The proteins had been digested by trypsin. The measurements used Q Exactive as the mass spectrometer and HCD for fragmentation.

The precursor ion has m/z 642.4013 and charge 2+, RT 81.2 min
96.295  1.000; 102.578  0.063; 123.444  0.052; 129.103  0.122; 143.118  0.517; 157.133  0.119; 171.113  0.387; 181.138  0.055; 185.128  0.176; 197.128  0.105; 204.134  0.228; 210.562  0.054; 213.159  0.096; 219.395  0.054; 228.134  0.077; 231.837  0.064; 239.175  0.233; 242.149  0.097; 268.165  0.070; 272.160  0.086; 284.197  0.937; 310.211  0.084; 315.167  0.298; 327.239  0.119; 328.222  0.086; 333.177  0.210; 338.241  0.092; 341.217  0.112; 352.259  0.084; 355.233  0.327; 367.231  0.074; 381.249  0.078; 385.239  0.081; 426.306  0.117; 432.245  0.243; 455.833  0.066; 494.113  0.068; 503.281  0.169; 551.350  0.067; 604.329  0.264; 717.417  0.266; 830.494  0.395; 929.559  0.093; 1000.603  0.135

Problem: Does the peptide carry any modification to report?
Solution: No, there is none to report.

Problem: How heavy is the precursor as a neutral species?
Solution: It is 1282.788 Da, since (m/z − 1.00728) × 2 gives that value.

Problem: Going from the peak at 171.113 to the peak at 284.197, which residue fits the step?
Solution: Observed 113.084, residue mass 113.084, matched to leucine or isoleucine (L/I).

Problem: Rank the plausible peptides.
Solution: GLLAVLLTAVEGK (99%)

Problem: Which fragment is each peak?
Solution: 284.20 b3, 143.12 a2, 830.49 y8, 171.11 b2, 355.23 b4, 315.17 y3-18, 717.42 y7, 604.33 y6, 432.25 y4, 204.13 y2, 333.18 y3, 185.13 LA internal, 503.28 y5, 1000.60 y10, 129.10 y1-18, 327.24 a4, 157.13 LA-28 internal, 213.16 VL internal, 929.56 y9, 272.16 TAV internal, 328.22 LLT internal, 310.21 LLT-18 internal

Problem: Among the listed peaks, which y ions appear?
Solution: y2, y3, y4, y5, y6, y7, y8, y9 and y10.

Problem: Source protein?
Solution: Sulfur acceptor protein CsdE (csdE, P0AGF3), residues 90 to 102.

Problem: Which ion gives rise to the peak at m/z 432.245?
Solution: Identity of m/z 432.245: y4 - the last 4 residues (VEGK), charge 1+.

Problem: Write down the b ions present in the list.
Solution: b2, b3 and b4.